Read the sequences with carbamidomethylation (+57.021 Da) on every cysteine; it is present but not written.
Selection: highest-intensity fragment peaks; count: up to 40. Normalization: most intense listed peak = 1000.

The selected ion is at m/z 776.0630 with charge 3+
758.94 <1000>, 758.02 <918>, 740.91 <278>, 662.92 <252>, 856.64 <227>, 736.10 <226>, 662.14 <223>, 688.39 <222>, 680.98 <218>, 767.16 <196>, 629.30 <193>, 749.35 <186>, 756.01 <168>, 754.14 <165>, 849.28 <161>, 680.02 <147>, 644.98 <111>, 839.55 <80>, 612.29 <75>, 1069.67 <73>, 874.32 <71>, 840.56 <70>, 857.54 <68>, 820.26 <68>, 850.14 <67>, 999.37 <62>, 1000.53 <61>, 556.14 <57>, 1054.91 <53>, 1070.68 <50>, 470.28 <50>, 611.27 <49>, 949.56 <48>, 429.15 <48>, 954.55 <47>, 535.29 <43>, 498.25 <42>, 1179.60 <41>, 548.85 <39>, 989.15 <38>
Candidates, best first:
1) SLNSNININVNNNNIGQQ[Deamidated]QVK (very weak)
2) SLNSNININVNNNNIGQQQ[Deamidated]VK (very weak)
3) SLNSNININVNNNNIGQ[Deamidated]QQVK (very weak)
Too few site-determining ions to place the modification firmly.
Peak annotations under the best match:
498.25 → b5-H2O
535.29 → b10²⁺
612.29 → b6-NH3
629.30 → b6 or y11²⁺
688.39 → y6
736.10 → y13²⁺
820.26 → b15²⁺
839.55 → b8-NH3 or b16-H2O²⁺
849.28 → y15²⁺
856.64 → b8
857.54 → b8+i
1069.67 → b10
1070.68 → b10+i

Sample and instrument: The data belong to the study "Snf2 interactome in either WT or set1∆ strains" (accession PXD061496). Source species: Saccharomyces cerevisiae. The study asks whether the histone H3K4 methyltransferase complex SET1C/COMPASS interacts with and methylates the SWI/SNF remodeler subunit Snf2 in vivo. GFP-tagged Snf2 was affinity-purified with GFP nanobodies from wild-type and set1 deletion yeast strains (three biological replicates each, plus untagged controls), and co-purifying proteins and modifications were identified by LC-MS/MS. Conditions of this sample: material: Snf2-GFP affinity purification; extract: GFP nanobody pull-down, in-gel trypsin digest. Proteolytic enzyme: trypsin. Measured on Orbitrap Fusion. Fragments were measured at unit resolution, so match them within 0.5 m/z.